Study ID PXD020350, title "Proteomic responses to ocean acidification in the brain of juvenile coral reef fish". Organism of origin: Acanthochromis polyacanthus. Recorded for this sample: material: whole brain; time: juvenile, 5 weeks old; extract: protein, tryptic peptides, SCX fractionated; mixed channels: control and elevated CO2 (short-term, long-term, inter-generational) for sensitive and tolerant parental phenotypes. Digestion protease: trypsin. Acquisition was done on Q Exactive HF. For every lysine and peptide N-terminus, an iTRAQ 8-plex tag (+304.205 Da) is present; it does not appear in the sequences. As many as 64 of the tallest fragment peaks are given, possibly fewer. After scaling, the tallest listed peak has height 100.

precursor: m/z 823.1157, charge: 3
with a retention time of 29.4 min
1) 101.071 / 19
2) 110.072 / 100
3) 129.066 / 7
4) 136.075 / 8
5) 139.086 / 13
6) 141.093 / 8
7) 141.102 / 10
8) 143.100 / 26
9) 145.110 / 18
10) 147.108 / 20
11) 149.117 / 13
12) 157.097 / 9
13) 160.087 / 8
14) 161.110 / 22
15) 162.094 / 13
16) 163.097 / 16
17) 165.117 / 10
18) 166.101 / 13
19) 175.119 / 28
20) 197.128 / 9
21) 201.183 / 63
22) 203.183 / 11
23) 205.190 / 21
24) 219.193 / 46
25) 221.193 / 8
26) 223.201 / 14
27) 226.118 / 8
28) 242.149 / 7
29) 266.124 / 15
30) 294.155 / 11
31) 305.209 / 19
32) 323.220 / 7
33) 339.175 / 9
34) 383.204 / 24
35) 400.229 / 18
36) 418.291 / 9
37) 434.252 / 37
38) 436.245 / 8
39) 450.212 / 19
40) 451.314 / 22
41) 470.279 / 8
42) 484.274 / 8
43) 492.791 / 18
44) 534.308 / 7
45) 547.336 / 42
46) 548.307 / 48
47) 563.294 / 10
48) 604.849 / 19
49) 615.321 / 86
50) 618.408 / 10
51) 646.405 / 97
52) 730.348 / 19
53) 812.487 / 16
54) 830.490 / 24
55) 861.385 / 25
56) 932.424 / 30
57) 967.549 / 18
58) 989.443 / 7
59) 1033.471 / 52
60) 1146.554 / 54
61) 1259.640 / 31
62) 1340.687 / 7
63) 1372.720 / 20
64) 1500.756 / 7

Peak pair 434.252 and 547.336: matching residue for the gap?
The peaks are 113.084 apart, matching leucine or isoleucine (L/I) with residue mass 113.084.

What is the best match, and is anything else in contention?
ELVPSHQLILTAMDGGTPQR (99%)

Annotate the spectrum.
m/z 101.071: imm(Q)
m/z 110.072: imm(H)
m/z 175.119: y1
m/z 197.128: internal-VP
m/z 226.118: internal-PQ
m/z 242.149: internal-QL
m/z 266.124: internal-HQ
m/z 305.209: tag ion
m/z 383.204: y3-NH3
m/z 400.229: y3
m/z 434.252: b1
m/z 450.212: internal-PSHQ
m/z 484.274: b6^2
m/z 547.336: b2
m/z 548.307: b7^2
m/z 563.294: internal-PSHQL
m/z 604.849: b8^2
m/z 615.321: y6
m/z 618.408: a3
m/z 646.405: b3
m/z 730.348: y7
m/z 812.487: b5-H2O
m/z 830.490: b5
m/z 861.385: y8
m/z 932.424: y9
m/z 967.549: b6
m/z 1033.471: y10
m/z 1146.554: y11
m/z 1259.640: y12
m/z 1372.720: y13